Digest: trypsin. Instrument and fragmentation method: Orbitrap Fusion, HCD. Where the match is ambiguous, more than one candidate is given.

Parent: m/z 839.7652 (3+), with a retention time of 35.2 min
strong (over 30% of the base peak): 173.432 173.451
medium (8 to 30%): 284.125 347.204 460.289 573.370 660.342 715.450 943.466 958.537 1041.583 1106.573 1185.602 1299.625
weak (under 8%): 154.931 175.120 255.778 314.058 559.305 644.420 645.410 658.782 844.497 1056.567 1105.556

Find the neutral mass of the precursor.
Neutral mass: 2516.274 Da; formula: (m/z − 1.00728) × 3.

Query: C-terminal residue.
It is arginine (R).

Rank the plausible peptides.
RTPGFTPADIENLM(ox)NEAAILTAR (almost certain, 99%)

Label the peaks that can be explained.
y1	175.12
internal PAD	284.13
y3	347.20
y4	460.29
b5	559.31
y5	573.37
y6	644.42
b6	660.34
y7	715.45
y8	844.50
b9	943.47
y9	958.54
b10	1056.57
y10	1105.56
b11	1185.60
b12	1299.63

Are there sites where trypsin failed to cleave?
1 missed: after R1.

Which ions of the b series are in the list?
b5, b6, b9, b10, b11 and b12.

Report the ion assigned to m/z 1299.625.
m/z 1299.625 corresponds to b12, i.e. the first 12 residues (RTPGFTPADIEN), charge 1+.